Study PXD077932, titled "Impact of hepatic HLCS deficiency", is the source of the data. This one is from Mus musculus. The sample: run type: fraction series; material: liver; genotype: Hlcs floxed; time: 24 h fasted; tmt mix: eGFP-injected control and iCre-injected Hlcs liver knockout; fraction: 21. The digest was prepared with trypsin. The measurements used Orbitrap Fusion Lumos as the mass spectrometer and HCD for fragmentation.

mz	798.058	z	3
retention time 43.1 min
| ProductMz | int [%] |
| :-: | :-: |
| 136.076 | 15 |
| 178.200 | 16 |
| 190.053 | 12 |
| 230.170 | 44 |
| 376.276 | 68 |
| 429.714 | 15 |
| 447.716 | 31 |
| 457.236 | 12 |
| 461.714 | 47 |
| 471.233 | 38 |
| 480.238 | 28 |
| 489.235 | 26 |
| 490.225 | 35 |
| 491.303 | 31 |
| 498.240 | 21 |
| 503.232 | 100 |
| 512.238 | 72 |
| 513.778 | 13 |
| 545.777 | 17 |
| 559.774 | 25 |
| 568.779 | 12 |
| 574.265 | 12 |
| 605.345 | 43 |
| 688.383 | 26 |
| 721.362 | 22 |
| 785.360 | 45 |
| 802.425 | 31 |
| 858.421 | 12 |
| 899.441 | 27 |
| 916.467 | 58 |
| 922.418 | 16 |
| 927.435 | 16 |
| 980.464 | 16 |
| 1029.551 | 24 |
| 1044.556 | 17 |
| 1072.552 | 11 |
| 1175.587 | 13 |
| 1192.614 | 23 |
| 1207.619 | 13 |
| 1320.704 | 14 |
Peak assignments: 136.076: imm(Y), 190.053: b1, 230.170: cleaved tag, 376.276: y1, 461.714: b7^2+, 491.303: y2, 503.232: b8-H2O^2+, 512.238: b8^2+, 559.774: b9-H2O^2+, 568.779: b9^2+, 574.265: b4, 605.345: y3, 688.383: y4-CH4SO, 721.362: b6-CH4SO, 785.360: b6, 802.425: y5-CH4SO, 858.421: b7-CH4SO, 916.467: y6-CH4SO, 922.418: b7, 980.464: y6, 1029.551: y7-CH4SO, 1072.552: b9-CH4SO, 1192.614: y8-CH4SO
Peptide candidates: {"(ac)-M(ox)DIRPNHTIYINNM(ox)NDK(tmt)": "99%"}
Modified residues: acetylation on the N-terminus, oxidation on M1, oxidation on M14 and a TMT 6/10/11-plex tag on K17 | Calculated mass: 2391.1514 Da | Share of listed intensity explained: 69% | Bonds covered: 10 of 16 | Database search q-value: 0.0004 | Source protein: U2 small nuclear ribonucleoprotein B'' (Snrpb2, Q9CQI7) | Residues: 1-17 | Observed mass: 2391.152 Da | Stretches of unproven order: D2-R4, P5-N6, Y10-I11, N12-M14